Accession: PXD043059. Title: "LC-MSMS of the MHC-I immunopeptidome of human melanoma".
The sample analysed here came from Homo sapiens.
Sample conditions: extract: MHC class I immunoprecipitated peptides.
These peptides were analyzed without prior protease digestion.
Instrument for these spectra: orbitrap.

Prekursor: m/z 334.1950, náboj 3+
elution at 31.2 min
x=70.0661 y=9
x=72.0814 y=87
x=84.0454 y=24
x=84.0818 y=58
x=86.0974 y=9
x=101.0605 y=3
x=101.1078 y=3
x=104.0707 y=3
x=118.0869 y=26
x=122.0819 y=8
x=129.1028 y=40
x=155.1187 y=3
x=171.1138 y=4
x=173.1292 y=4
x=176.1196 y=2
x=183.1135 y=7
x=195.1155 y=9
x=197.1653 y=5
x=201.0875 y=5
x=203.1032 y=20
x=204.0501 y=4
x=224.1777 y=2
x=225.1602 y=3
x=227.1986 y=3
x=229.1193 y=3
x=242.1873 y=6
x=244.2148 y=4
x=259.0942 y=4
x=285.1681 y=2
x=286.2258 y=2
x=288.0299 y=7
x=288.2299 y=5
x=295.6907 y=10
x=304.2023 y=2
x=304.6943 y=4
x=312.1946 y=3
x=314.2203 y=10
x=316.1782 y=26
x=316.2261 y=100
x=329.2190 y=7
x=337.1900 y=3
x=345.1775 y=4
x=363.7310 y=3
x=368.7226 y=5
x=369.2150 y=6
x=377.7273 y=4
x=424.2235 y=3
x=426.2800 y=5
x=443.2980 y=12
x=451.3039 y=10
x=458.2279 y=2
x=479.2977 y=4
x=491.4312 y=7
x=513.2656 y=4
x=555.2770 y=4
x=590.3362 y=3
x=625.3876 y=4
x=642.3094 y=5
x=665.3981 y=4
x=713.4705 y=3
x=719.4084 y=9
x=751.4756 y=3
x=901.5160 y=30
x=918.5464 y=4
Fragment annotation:
- 118.09: y1
- 242.19: b2
- 329.22: b3
- 377.73: b7^2
- 229.12: y2-18
- 224.18: b2-18
- 225.16: b2-17
- 312.19: b3-17
- 304.20: b6-18^2
- 304.69: b6-17^2
- 368.72: b7-18^2
- 369.22: b7-17^2
- 101.11: a1
- 458.23: internal-KAEE
- 555.28: internal-PKAEE
- 70.07: imm. P
- 72.08: imm. V
- 84.05: imm. E-18
- 84.08: imm. K-17
- 86.10: imm. L/I
Best match: KLSPKAEEV, probability 0.95
Modified residues: none; Elemental formula: C44H77N11O15; Calculated mass: 999.5601 Da; Share of listed intensity explained: 40%; Backbone bonds with an ion: 4 of 8; Neutral mass: 999.563 Da